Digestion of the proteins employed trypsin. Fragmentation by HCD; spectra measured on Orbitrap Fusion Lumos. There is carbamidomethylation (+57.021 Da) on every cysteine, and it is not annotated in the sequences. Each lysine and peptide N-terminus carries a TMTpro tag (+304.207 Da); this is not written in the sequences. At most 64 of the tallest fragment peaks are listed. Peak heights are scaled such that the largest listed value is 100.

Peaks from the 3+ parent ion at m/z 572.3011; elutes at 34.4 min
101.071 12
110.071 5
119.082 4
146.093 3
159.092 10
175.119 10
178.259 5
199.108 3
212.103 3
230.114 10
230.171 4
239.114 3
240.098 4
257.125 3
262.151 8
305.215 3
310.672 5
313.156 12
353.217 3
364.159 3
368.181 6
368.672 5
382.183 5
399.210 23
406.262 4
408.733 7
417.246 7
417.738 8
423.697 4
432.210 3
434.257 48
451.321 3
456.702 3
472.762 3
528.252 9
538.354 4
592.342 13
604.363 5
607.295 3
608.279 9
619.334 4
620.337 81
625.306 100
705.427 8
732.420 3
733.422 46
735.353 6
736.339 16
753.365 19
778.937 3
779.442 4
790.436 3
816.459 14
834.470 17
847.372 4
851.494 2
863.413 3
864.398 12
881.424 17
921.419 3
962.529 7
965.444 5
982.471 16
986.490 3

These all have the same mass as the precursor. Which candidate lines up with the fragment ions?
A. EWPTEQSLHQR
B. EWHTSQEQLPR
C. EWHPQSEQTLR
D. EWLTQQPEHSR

Answer: D

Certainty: confident
Peak identities:
immonium Q	101.071
immonium H	110.071
immonium W	159.092
y1	175.119
int. TQ-H2O	212.103
int. TQ	230.114
int. QQ	257.125
y2	262.151
cleaved tag	305.215
y5 2+	313.156
int. PEH	364.159
y6-H2O 2+	368.181
y6-NH3 2+	368.672
y3-NH3	382.183
y3	399.210
a1	406.262
y7-H2O 2+	432.210
b1	434.257
y4	528.252
a2	592.342
y5-H2O	607.295
y5-NH3	608.279
b2	620.337
y5	625.306
a3	705.427
b3	733.422
y6-H2O	735.353
y6-NH3	736.339
y6	753.365
b4-H2O	816.459
b4	834.470
y7-H2O	863.413
y7-NH3	864.398
y7	881.424
b5	962.529
y8-NH3	965.444
y8	982.471